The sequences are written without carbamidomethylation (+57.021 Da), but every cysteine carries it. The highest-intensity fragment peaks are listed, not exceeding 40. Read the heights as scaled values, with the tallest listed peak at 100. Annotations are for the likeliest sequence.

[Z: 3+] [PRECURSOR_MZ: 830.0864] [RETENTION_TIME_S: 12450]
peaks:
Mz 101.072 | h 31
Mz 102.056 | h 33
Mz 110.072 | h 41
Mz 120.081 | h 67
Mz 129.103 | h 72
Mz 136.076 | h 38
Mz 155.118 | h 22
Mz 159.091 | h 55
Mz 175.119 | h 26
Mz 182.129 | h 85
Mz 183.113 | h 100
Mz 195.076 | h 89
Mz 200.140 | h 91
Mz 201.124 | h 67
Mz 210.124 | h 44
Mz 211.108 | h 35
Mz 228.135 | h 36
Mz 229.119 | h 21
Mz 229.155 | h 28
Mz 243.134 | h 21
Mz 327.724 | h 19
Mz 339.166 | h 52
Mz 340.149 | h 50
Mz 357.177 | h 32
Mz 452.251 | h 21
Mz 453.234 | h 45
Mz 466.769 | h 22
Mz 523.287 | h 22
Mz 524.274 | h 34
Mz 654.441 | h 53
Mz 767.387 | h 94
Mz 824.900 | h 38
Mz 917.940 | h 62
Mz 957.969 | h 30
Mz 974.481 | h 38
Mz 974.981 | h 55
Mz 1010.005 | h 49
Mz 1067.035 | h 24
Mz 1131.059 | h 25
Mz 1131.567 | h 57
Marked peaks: 229.155 (y2 +PL); 654.441 (y5 +RLR); 327.724 (y5²⁺); 466.769 (y7²⁺ +YD); 767.387 (y13²⁺); 824.900 (y14²⁺ +D); 917.940 (y15²⁺ +W); 974.481 (y16²⁺ +L); 1010.005 (y17²⁺ +A); 1131.059 (y19²⁺ +EL); 228.135 (b2 +QV); 357.177 (b3 +E); 210.124 (b2-H2O); 211.108 (b2-NH3); 339.166 (b3-H2O); 340.149 (b3-NH3); 452.251 (b4-H2O); 453.234 (b4-NH3); 523.287 (b5-H2O); 101.072 (a1); 200.140 (a2); 201.124 (int VE-CO); 229.119 (int VE); 243.134 (int EL); 102.056 (immonium E); 136.076 (immonium Y); 159.091 (immonium W); 974.981 (y16²⁺ isotope); 1131.567 (y19²⁺ isotope)
Proposed peptides:
#1 QVELALWDTAGQEDYDRLRPL: very strong, 99%
Modifications: none
Error: -0.8 ppm
Share of listed intensity explained: 68%
Residues the ladder does not order: Q1-V2, T9-D14, Y15-D16, R17-R19, P20-L21

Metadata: Sampled organism(s): Homo sapiens. Sample conditions: material: peripheral blood mononuclear cells; treatment: inflammatory stimulation; extract: cytoplasmic protein fraction; method: Q Exactive, shotgun LC-MS/MS. Which fragmentation method? HCD.